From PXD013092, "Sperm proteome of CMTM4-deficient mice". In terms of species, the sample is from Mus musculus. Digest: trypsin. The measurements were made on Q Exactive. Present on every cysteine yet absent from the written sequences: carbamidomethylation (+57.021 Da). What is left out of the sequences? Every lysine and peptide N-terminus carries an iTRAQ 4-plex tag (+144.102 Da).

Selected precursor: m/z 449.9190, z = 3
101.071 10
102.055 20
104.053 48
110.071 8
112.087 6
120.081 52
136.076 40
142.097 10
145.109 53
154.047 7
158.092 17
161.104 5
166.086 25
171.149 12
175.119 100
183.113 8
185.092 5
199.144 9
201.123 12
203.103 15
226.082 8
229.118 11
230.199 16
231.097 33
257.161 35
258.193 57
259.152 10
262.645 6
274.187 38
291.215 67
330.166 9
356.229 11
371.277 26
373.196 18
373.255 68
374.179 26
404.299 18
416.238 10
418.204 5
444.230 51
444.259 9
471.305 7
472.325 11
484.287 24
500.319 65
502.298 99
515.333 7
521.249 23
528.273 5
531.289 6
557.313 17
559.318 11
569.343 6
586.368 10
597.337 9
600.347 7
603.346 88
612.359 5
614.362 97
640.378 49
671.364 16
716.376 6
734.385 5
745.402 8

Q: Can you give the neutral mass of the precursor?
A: 1346.735 Da, calculated as (m/z − 1.00728) × 3.

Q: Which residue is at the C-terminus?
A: Arginine [R].

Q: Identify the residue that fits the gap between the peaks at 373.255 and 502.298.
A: The gap comes to 129.043. The residue that fits is glutamate (E), residue mass 129.043.

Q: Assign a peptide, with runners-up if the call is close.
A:
1. LLENMTEVVR - confident, 99%

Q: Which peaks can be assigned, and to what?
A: 102.055 -> imm(E), 104.053 -> imm(M), 112.087 -> imm(R-17), 145.109 -> whole tag, 158.092 -> y1-17, 171.149 -> VV-28 internal, 175.119 -> y1, 199.144 -> VV internal, 201.123 -> EV-28 internal, 203.103 -> TE-28 internal, 229.118 -> EV internal, 230.199 -> a1, 231.097 -> TE internal, 257.161 -> y2-17, 258.193 -> b1, 274.187 -> y2, 330.166 -> TEV internal, 356.229 -> y3-17, 371.277 -> b2, 373.255 -> y3, 472.325 -> a3, 484.287 -> y4-18, 500.319 -> b3, 502.298 -> y4, 586.368 -> a4, 597.337 -> b4-17, 603.346 -> y5, 614.362 -> b4, 716.376 -> y6-18, 734.385 -> y6, 745.402 -> b5